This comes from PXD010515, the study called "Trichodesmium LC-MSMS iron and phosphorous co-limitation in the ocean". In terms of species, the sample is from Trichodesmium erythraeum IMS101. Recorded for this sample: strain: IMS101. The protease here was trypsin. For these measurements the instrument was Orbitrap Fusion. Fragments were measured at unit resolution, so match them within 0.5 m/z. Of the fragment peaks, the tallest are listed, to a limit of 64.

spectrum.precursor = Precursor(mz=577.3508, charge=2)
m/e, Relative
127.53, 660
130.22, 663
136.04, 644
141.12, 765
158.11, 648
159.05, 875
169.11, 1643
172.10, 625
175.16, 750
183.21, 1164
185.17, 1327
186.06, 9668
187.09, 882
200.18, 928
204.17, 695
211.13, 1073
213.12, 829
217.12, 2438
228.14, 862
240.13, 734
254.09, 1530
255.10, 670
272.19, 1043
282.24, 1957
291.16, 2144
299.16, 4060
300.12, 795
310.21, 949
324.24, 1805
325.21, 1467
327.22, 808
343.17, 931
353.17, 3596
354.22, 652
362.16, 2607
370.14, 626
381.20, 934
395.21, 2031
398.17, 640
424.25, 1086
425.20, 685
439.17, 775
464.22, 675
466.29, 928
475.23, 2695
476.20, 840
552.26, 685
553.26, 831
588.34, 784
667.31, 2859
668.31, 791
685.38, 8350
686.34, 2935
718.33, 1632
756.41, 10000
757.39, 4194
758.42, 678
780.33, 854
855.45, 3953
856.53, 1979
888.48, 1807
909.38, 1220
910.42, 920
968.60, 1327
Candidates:
- ANLVAPILASGK, probability 0.99
Modified residues: none | Chemical formula: C52H92N14O15 | Backbone bonds with an ion: 9 of 11 | Protein match: Methyl-accepting chemotaxis sensory transducer with GAF sensor (Tery_0715, Q118C6) | Protein's organism: Trichodesmium erythraeum | Precursor neutral mass: 1152.687 Da | Residues whose order the peaks leave open: A1-N2, G11-K12
Peak identities: y(2) = 204.17 | y(3) = 291.16 | y(4) = 362.16 | y(5) = 475.23 | y(6) = 588.34 | y(7) = 685.38 | y(7)++ = 343.17 | y(8) = 756.41 | y(9) = 855.45 | y(10) = 968.60 | b(2) = 186.06 | b(3) = 299.16 | b(4) = 398.17 | b(2)-NH3 = 169.11 | b(4)-NH3 = 381.20 | a(2) = 158.11 | y(5) M+1 = 476.20 | y(7) M+1 = 686.34 | y(8) M+1 = 757.39 | y(9) M+1 = 856.53